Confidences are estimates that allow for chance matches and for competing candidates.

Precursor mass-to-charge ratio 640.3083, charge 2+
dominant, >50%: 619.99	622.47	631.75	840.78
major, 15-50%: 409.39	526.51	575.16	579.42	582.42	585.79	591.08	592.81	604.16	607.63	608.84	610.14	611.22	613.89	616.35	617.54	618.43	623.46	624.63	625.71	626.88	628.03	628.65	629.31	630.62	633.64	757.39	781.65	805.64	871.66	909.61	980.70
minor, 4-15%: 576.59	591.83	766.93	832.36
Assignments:
409.39,y3
781.65,y6
909.61,y7
980.70,y8
526.51,y9²⁺
575.16,y10²⁺
871.66,b8
631.75,precursor-H2O²⁺
Likeliest peptide: MPAAQKEDYAR [almost certain, 99%]
Mods: none | Calculated monoisotopic mass: 1278.6027 Da | Intensity explained: 23% | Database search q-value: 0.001 | Precursor neutral mass: 1278.602 Da | Order taken from the database: K6-D8, Y9-R11

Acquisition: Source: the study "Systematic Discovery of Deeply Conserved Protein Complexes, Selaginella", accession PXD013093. This sample is of Selaginella moellendorffii origin. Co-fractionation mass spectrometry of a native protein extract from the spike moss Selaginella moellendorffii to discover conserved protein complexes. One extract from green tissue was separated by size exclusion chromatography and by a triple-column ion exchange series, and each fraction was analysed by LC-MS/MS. The sample: run type: fraction series; material: green tissue; extract: native protein extract, size exclusion chromatography; fraction: SEC fraction 23. The enzyme used for digestion was trypsin. The instrument was Orbitrap Fusion Lumos. Fragment m/z values are accurate only to about 0.5.